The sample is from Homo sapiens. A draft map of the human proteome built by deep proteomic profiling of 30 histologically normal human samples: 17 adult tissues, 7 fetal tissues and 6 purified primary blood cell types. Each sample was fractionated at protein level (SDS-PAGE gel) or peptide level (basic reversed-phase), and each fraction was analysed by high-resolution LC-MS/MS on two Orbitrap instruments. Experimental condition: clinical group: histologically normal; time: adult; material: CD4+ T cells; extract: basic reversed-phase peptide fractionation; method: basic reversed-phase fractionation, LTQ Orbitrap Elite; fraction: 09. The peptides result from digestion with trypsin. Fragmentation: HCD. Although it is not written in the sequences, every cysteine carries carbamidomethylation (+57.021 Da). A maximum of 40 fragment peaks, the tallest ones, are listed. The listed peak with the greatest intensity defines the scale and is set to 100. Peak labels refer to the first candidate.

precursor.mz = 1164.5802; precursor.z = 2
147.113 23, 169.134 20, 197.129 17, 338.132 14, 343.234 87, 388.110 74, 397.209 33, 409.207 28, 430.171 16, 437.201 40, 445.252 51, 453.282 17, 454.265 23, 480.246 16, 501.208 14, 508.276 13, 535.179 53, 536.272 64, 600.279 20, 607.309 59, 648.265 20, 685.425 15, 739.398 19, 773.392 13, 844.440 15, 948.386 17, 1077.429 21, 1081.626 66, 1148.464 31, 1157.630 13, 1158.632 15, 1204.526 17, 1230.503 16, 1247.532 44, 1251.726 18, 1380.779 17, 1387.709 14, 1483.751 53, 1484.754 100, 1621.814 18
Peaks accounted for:
147.11  y1
343.23  y3
685.43  y6
1081.63  y10
1251.73  y12
1380.78  y13
388.11  b3
535.18  b4
648.27  b5
948.39  b7
1077.43  b8
1148.46  b9
1247.53  b10
453.28  y4-18
454.27  y4-17
1230.50  b10-17
169.13  int(VP-28)
197.13  int(VP)
397.21  int(EAVP)
430.17  int(YHE)
501.21  int(YHEA)
Best match: [+43.0058]-DNDFIYHEAVPALDTLQPVK (prob. 99%)
Molecular formula: C105H158N26O34 | Monoisotopic mass: 2327.1434 Da | Error: +1.1 ppm | Bonds covered: 10 of 19